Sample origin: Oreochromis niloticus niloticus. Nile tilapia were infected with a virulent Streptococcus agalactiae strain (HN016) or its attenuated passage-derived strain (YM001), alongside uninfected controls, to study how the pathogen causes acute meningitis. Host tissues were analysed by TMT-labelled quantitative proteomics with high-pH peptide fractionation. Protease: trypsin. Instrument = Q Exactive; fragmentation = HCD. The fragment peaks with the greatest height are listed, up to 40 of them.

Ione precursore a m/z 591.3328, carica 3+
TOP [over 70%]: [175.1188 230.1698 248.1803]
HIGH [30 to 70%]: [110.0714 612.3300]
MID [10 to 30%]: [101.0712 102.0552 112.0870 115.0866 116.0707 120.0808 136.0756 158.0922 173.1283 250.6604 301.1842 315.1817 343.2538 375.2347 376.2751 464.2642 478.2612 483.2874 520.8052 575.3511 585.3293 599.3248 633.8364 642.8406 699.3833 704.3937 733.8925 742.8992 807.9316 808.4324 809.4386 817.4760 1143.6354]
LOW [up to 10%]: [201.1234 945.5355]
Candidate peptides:
1. (+229.16)-NREPTQLESLSIR	very high
PTMs: a TMT 6/10/11-plex tag on the N-terminus
Monoisotopic mass: 1770.9791 Da
Share of listed intensity explained: 69%
Organism: Oreochromis niloticus
Order taken from the database: N1-R2, P4-T5
Peaks accounted for:
101.07,Imm-Q
102.06,Imm-E
112.09,Imm-R-NH3
158.09,y1-NH3
173.13,SL-CO internal
175.12,y1
201.12,SL internal
230.17,whole tag
250.66,b2++
315.18,b3++
375.23,y3
464.26,y8-H2O++
478.26,b6++
483.29,b2-NH3
575.35,y5
585.33,precursor-H2O+++
599.32,b8++
612.33,b3-NH3
633.84,b9-H2O++
642.84,b9++
699.38,b10++
704.39,y6
733.89,b11-H2O++
742.90,b11++
809.44,b5-H2O
817.48,y7
945.54,y8
1143.64,y10